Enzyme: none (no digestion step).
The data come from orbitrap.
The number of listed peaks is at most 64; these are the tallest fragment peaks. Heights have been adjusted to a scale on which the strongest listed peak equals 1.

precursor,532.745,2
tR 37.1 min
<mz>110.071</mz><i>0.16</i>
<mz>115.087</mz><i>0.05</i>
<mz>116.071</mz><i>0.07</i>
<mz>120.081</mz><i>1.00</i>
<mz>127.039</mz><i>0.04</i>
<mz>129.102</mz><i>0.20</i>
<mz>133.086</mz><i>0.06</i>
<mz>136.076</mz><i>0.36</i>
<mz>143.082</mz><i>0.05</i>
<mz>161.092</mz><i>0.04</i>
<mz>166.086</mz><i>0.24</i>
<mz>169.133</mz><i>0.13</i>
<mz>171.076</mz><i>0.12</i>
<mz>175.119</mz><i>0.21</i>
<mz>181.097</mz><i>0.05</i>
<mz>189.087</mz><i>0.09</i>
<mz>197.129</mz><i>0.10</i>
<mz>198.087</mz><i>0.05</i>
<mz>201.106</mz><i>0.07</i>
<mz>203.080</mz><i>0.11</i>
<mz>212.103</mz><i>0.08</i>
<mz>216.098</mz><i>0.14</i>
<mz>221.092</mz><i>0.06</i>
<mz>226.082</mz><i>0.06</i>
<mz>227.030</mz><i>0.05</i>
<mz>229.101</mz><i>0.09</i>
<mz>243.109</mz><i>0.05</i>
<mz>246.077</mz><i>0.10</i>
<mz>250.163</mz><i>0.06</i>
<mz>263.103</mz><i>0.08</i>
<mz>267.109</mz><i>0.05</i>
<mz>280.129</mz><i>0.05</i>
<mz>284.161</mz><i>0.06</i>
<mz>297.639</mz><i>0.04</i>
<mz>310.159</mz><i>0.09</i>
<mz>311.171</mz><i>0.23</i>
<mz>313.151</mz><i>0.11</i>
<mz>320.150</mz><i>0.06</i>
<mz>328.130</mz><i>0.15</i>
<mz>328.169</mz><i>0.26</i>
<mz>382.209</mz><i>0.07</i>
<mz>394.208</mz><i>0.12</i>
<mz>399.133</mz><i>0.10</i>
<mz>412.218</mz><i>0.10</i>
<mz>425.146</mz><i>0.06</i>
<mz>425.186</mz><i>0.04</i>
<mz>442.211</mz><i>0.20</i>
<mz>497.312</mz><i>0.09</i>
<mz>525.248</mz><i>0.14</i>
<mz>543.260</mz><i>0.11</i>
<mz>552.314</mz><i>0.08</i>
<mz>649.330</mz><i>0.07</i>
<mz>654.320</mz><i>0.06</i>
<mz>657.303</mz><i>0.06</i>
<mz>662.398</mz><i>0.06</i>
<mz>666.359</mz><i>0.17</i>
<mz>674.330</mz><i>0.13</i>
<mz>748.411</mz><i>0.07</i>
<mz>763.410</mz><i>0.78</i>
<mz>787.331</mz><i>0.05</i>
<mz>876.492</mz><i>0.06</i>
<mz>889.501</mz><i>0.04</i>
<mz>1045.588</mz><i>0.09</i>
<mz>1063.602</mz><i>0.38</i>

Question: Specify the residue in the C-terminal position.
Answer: Phenylalanine [F].

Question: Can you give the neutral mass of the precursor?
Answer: Taking the proton mass 1.00728 off the m/z and then multiplying by 2 gives 1063.475 Da.

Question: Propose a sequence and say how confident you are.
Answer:
- MPVNTNQNF [99%]

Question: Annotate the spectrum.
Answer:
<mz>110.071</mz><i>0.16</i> n/a
<mz>115.087</mz><i>0.05</i> n/a
<mz>116.071</mz><i>0.07</i> n/a
<mz>120.081</mz><i>1.00</i> F immonium
<mz>127.039</mz><i>0.04</i> n/a
<mz>129.102</mz><i>0.20</i> n/a
<mz>133.086</mz><i>0.06</i> n/a
<mz>136.076</mz><i>0.36</i> n/a
<mz>143.082</mz><i>0.05</i> n/a
<mz>161.092</mz><i>0.04</i> n/a
<mz>166.086</mz><i>0.24</i> y1
<mz>169.133</mz><i>0.13</i> n/a
<mz>171.076</mz><i>0.12</i> n/a
<mz>175.119</mz><i>0.21</i> n/a
<mz>181.097</mz><i>0.05</i> n/a
<mz>189.087</mz><i>0.09</i> n/a
<mz>197.129</mz><i>0.10</i> n/a
<mz>198.087</mz><i>0.05</i> n/a
<mz>201.106</mz><i>0.07</i> a2
<mz>203.080</mz><i>0.11</i> n/a
<mz>212.103</mz><i>0.08</i> n/a
<mz>216.098</mz><i>0.14</i> n/a
<mz>221.092</mz><i>0.06</i> n/a
<mz>226.082</mz><i>0.06</i> n/a
<mz>227.030</mz><i>0.05</i> n/a
<mz>229.101</mz><i>0.09</i> b2
<mz>243.109</mz><i>0.05</i> n/a
<mz>246.077</mz><i>0.10</i> n/a
<mz>250.163</mz><i>0.06</i> n/a
<mz>263.103</mz><i>0.08</i> y2-NH3
<mz>267.109</mz><i>0.05</i> n/a
<mz>280.129</mz><i>0.05</i> y2
<mz>284.161</mz><i>0.06</i> n/a
<mz>297.639</mz><i>0.04</i> n/a
<mz>310.159</mz><i>0.09</i> b3-H2O
<mz>311.171</mz><i>0.23</i> int(PVN)
<mz>313.151</mz><i>0.11</i> n/a
<mz>320.150</mz><i>0.06</i> n/a
<mz>328.130</mz><i>0.15</i> n/a
<mz>328.169</mz><i>0.26</i> b3
<mz>382.209</mz><i>0.07</i> n/a
<mz>394.208</mz><i>0.12</i> n/a
<mz>399.133</mz><i>0.10</i> n/a
<mz>412.218</mz><i>0.10</i> int(PVNT)
<mz>425.146</mz><i>0.06</i> n/a
<mz>425.186</mz><i>0.04</i> b4-NH3
<mz>442.211</mz><i>0.20</i> b4
<mz>497.312</mz><i>0.09</i> n/a
<mz>525.248</mz><i>0.14</i> b5-H2O
<mz>543.260</mz><i>0.11</i> b5
<mz>552.314</mz><i>0.08</i> n/a
<mz>649.330</mz><i>0.07</i> n/a
<mz>654.320</mz><i>0.06</i> int(PVNTNQ)
<mz>657.303</mz><i>0.06</i> b6
<mz>662.398</mz><i>0.06</i> n/a
<mz>666.359</mz><i>0.17</i> n/a
<mz>674.330</mz><i>0.13</i> n/a
<mz>748.411</mz><i>0.07</i> n/a
<mz>763.410</mz><i>0.78</i> n/a
<mz>787.331</mz><i>0.05</i> n/a
<mz>876.492</mz><i>0.06</i> n/a
<mz>889.501</mz><i>0.04</i> n/a
<mz>1045.588</mz><i>0.09</i> n/a
<mz>1063.602</mz><i>0.38</i> n/a